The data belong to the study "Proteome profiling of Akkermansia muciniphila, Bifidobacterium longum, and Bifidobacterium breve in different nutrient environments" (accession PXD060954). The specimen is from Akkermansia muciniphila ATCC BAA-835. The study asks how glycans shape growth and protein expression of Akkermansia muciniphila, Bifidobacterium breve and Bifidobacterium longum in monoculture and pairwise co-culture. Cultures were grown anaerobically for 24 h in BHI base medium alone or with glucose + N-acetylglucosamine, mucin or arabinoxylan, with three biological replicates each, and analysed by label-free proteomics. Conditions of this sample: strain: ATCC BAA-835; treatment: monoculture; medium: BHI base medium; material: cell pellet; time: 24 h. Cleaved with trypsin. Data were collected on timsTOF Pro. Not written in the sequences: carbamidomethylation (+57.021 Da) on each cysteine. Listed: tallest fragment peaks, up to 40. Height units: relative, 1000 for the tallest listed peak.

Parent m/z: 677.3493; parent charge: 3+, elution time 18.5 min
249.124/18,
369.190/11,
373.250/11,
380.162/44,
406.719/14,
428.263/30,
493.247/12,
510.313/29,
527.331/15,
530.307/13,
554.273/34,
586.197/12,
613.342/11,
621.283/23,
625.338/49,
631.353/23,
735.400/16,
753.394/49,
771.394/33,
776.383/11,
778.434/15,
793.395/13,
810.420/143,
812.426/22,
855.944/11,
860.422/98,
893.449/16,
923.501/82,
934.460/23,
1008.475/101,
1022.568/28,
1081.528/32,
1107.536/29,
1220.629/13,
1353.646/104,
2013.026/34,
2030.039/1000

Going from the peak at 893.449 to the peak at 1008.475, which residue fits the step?
A difference of 115.026 is observed; it matches aspartate (D), residue mass 115.027.

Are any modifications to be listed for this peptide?
No.

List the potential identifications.
YRPLTFDDVLGQDHVVR (prob. 0.99)

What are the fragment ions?
373.25 (y3); 510.31 (y4); 625.34 (y5); 753.39 (y6); 810.42 (y7); 923.50 (y8); 1022.57 (y9); 855.94 (y15++); 530.31 (b4); 631.35 (b5); 893.45 (b7); 1008.48 (b8); 1107.54 (b9); 554.27 (b9++); 1220.63 (b10); 793.40 (y7-NH3); 613.34 (b5-H2O); 2030.04 (prec)
Probable second peptide in the scan: LCFYDEVGVPR (2+), giving 428.26 (y4); 527.33 (y5); 771.39 (y7); 934.46 (y8); 1081.53 (y9)